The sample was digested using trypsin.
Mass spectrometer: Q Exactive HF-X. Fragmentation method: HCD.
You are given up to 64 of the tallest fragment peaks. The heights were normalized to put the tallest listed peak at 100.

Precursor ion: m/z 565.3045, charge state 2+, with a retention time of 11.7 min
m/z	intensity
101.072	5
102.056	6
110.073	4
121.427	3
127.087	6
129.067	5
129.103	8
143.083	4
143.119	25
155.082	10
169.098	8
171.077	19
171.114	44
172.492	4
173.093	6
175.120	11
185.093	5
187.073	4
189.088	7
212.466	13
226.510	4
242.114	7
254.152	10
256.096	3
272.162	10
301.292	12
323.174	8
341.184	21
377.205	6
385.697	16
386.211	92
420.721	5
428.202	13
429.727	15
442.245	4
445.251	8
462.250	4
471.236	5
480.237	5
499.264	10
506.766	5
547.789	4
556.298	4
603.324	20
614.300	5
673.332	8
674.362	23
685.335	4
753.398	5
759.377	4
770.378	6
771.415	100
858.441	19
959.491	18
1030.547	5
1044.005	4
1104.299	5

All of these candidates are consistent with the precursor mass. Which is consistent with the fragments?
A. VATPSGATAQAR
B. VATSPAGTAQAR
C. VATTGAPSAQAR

Option B: VATSPAGTAQAR. Matching b and y ions: 9 for A, 11 for B and 8 for C.

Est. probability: 99%
Peaks accounted for:
imm(Q): 101.072
int. AG: 129.067
a2: 143.119
int. AT-18: 155.082
int. PA: 169.098
int. TS-18: 171.077
b2: 171.114
int. AT: 173.093
y1: 175.120
int. SP: 185.093
int. TS: 189.088
b3-18: 254.152
b3: 272.162
b4-18: 341.184
y8-18(2+): 377.205
y8(2+): 386.211
y9-18(2+): 420.721
y9(2+): 429.727
y4: 445.251
y11-18(2+): 506.766
p-18(2+): 556.298
y6: 603.324
y7: 674.362
y8-18: 753.398
y8: 771.415
y9: 858.441
y10: 959.491